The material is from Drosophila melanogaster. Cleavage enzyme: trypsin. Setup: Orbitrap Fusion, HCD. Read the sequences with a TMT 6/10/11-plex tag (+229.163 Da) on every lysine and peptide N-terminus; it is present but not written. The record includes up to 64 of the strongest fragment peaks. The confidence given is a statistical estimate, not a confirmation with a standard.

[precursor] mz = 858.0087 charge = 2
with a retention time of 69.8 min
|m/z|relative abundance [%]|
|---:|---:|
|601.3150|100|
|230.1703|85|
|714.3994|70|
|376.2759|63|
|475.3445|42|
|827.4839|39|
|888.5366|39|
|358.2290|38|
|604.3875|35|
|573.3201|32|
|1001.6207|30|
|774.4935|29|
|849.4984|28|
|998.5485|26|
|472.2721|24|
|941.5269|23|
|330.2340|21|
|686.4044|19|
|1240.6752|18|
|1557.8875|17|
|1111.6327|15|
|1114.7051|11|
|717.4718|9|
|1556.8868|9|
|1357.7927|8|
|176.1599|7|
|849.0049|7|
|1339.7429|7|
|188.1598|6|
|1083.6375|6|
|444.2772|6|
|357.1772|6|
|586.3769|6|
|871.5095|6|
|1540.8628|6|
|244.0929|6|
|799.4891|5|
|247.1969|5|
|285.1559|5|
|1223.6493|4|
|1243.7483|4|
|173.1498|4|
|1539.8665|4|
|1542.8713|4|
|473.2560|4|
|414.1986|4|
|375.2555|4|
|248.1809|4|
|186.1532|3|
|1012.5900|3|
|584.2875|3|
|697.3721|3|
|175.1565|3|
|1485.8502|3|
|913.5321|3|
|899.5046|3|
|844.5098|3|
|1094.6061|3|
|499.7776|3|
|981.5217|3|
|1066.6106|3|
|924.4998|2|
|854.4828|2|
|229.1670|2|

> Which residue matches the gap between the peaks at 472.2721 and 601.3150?
Peak-to-peak difference 129.0429; matches glutamate (E), residue mass 129.0426.

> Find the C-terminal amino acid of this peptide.
Lysine [K].

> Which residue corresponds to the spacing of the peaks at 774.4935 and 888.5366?
Subtraction gives 114.0431, which matches the residue mass of asparagine (N) (114.0429).

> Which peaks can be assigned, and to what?
230.17 = whole tag; 244.09 = int. NE; 285.16 = int. ING; 330.23 = a1; 357.18 = int. NEI; 358.23 = b1; 376.28 = y1; 414.20 = int. NGIE; 444.28 = a2; 472.27 = b2; 475.34 = y2; 573.32 = a3; 584.29 = b3-NH3; 586.38 = y3-H2O; 601.32 = b3; 604.39 = y3; 686.40 = a4; 697.37 = b4-NH3; 714.40 = b4; 717.47 = y4; 774.49 = y5; 799.49 = a5; 827.48 = b5; 849.00 = p-H2O++; 849.50 = p-NH3++; 871.51 = y6-NH3; 888.54 = y6; 913.53 = a6; 924.50 = b6-NH3; 941.53 = b6; 981.52 = b7-NH3; 998.55 = b7; 1001.62 = y7; 1083.64 = a8; 1094.61 = b8-NH3; 1111.63 = b8; 1114.71 = y8; 1223.65 = b9-NH3; 1240.68 = b9; 1243.75 = y9; 1339.74 = b10; 1357.79 = y10

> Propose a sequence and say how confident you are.
QNEIINGIEVK - 0.99

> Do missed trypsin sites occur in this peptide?
No, none.

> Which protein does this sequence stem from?
Sideroflexin-2 (Sfxn2, Q9VVW3), residues 198 to 208.

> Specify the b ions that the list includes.
b1, b2, b3, b4, b5, b6, b7, b8, b9 and b10.